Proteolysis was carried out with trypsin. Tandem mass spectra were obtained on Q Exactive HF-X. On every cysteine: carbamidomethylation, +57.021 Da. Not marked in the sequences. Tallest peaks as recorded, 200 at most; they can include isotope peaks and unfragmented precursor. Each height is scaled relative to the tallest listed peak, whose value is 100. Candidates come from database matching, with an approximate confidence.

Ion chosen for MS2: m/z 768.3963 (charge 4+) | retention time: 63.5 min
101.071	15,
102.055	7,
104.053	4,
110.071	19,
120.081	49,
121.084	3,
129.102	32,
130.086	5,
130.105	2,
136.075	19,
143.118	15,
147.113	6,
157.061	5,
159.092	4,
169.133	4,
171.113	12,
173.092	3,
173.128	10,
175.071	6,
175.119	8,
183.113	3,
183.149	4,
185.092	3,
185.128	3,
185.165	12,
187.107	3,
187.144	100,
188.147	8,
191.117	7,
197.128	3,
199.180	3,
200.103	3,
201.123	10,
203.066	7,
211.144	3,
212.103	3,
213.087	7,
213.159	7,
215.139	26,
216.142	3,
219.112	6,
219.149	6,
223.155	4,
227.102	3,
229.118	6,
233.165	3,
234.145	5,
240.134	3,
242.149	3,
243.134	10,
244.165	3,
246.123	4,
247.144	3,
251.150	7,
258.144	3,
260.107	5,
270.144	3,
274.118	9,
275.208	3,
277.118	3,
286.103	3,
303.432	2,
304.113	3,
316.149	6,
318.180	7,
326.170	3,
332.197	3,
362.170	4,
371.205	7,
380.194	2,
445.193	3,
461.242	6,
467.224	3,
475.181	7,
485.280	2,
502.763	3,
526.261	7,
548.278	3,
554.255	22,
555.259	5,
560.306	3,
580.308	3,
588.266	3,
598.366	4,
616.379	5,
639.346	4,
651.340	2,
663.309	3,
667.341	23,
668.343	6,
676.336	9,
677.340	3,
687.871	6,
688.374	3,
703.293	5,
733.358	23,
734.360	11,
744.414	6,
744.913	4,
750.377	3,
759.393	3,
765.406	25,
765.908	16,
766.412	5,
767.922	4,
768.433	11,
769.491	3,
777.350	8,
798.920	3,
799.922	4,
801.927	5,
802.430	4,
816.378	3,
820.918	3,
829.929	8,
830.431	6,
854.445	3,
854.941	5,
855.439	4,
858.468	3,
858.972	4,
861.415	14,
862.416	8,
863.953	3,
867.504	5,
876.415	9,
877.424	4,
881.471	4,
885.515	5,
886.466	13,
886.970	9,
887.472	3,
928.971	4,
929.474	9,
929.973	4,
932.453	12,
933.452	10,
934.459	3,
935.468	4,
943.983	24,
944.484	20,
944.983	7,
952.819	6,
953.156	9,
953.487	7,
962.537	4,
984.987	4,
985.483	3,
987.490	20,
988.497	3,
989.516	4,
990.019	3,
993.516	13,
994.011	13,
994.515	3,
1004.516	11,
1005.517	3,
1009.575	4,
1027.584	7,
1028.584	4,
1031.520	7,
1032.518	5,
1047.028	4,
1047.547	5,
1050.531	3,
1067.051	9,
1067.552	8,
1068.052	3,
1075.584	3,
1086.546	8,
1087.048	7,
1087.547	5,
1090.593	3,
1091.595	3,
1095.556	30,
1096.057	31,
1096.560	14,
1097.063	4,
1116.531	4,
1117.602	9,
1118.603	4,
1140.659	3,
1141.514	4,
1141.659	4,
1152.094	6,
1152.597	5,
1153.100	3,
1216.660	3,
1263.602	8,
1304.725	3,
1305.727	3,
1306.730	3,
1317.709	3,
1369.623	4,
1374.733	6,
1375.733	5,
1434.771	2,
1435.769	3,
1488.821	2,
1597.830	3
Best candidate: TLSSELHIPDFDIDLGTVLKVNYEHSK (prob. 99%)
Modifications: none
Monoisotopic mass: 3069.5659 Da
Precursor mass error: -3.2 ppm
Share of listed intensity explained: 53%
Bonds covered: 19 of 26
Neutral mass: 3069.556 Da
Residues whose order the peaks leave open: T1-L2, S3-H7, F11-D12, Y23-E24
Fragment assignments:
mz,ion
187.14,a2
120.08,immonium F
129.10,y1-H2O
1096.06,y19(2+) M+1
1095.56,y19(2+)
215.14,b2
765.41,b21(3+)
987.49,y8-NH3
110.07,immonium H
136.08,immonium Y
143.12,int LG-CO
1096.56,y19(2+) M+2
171.11,int LG
185.17,int VL-CO
1004.52,y8
243.13,int EL
201.12,int LS
173.13,int LS-CO
876.42,y7
953.16,y25(3+) M+1
1117.60,y9
777.35,y6
1086.55,y19-H2O(2+)
188.15,a2 M+1
251.15,int LH
475.18,int PDFD
102.06,immonium E
213.16,int VL
1087.05,y19-H2O(2+) M+1
953.49,y25(3+) M+2
371.21,y3
213.09,int PD
744.41,y13(2+)
1374.73,y12
147.11,y1
1152.09,y20(2+)
229.12,int DI
952.82,y25(3+)
687.87,y12(2+)
175.07,int SS
801.93,y14(2+)
234.15,y2
1152.60,y20(2+) M+1
703.29,int PDFDID
157.06,int SS-H2O
130.09,y1-NH3
1087.55,y19-H2O(2+) M+2
1375.73,y12 M+1
744.91,y13(2+) M+1
1047.03,y18(2+)
223.16,int LH-CO
1118.60,y9 M+1
989.52,y17(2+)
183.15,int IP-CO
802.43,y14(2+) M+1
858.97,y15(2+) M+1
881.47,b8
877.42,y7 M+1
1097.06,y19(2+) M+3
1005.52,y8 M+1
588.27,int PDFDI
121.08,immonium F M+1
240.13,int GTV-H2O
688.37,y12(2+) M+1
988.50,y8-NH3 M+1
1216.66,y10
858.47,y15(2+)
663.31,y5
750.38,b7-H2O
211.14,int IP
1317.71,y11
258.14,int GTV
185.09,int PD-CO
286.10,int SSE-H2O
183.11,int LS-H2O
216.14,b2 M+1
502.76,y8(2+)
990.02,y17(2+) M+1
467.22,int SELH
197.13,b2-H2O
1153.10,y20(2+) M+2
304.11,int SSE
326.17,int IPD
130.11,y1-H2O M+1
380.19,int ELH